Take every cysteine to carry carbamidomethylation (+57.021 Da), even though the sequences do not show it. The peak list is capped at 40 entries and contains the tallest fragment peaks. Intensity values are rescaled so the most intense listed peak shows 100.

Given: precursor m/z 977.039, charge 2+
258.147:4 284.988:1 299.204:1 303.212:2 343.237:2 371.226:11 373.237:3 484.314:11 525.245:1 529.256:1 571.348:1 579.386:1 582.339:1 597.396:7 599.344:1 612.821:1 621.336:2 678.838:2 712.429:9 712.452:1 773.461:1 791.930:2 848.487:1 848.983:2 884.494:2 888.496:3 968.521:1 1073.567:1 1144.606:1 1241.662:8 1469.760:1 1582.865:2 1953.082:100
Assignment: SVAIILDPANADGSVGAVKR
Chance of being right: 99%
Formula: C84H145N25O28
Monoisotopic mass: 1952.0691 Da
Cleavages seen: 10 of 19
From protein: RbsB-2, ribose ABC transporter, periplasmic D-ribose-binding protein (rbsB-2, Q578Y0)
Protein positions: 83-102
Precursor neutral mass: 1952.063 Da
Ion assignments:
m/z 258.147: b3
m/z 303.212: y2
m/z 371.226: b4
m/z 484.314: b5
m/z 579.386: b6-H2O
m/z 597.396: b6
m/z 612.821: y13-NH3++
m/z 621.336: y13++
m/z 678.838: y14++
m/z 712.429: b7
m/z 773.461: y8
m/z 791.930: y16++
m/z 848.487: y17++
m/z 848.983: y17++ iso1
m/z 888.496: y9
m/z 968.521: p-NH3++
m/z 1073.567: y11
m/z 1144.606: y12
m/z 1241.662: y13
m/z 1469.760: y15
m/z 1582.865: y16
m/z 1953.082: p

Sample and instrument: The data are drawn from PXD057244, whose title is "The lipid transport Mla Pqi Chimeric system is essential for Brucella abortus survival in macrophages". In terms of species, the sample is from Brucella abortus. Conditions of this sample: material: cell lysate; extract: Strep-tag affinity pull-down of MpcA (MagStrep XT beads). The digest was prepared with trypsin. Instrument = timsTOF Pro.